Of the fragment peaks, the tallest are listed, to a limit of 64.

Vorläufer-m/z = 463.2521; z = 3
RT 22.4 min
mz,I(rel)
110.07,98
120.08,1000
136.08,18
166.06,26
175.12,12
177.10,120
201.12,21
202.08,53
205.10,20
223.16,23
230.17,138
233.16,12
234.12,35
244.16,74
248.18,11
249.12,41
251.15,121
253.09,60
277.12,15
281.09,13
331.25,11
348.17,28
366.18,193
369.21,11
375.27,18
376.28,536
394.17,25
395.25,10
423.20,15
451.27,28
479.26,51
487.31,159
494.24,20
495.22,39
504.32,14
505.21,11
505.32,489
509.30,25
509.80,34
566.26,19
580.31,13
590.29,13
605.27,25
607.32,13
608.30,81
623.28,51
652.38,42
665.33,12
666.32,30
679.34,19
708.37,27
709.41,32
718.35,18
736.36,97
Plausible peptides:
  LHDIEAGFEK(+229.16) - 99%
PTMs: a TMT 6/10/11-plex tag on K10 | Calculated monoisotopic mass: 1386.7346 Da | Mass error: -0.1 ppm | Bond coverage: 8 of 9 | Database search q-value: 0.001 | Measured neutral mass: 1386.734 Da | Order not shown by the fragments: L1-H2
Interpreted peaks: 120.08 [imm F] | 376.28 [y1] | 505.32 [y2] | 366.18 [b3] | 487.31 [y2-H2O] | 230.17 [intact tag] | 251.15 [b2] | 177.10 [GF-CO internal] | 110.07 [imm H] | 736.36 [b7] | 608.30 [b5] | 244.16 [y2-H2O++] | 253.09 [HD internal] | 479.26 [b4] | 652.38 [y3] | 249.12 [FE-CO internal] | 495.22 [HDIE internal] | 709.41 [y4] | 451.27 [a4] | 348.17 [b3-H2O] | 708.37 [a7] | 223.16 [a2] | 205.10 [GF internal] | 679.34 [b6] | 718.35 [b7-H2O] | 277.12 [FE internal] | 590.29 [b5-H2O] | 580.31 [a5]

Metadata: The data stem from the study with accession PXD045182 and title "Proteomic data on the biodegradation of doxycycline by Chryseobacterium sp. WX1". Species sampled: Chryseobacterium sp. P567. Sample details: strain: WX1; material: cells; time: 24 h; medium: doxycycline degradation medium. Proteolysis was carried out with trypsin. MS instrument: Orbitrap Exploris 480 | fragmentation: HCD.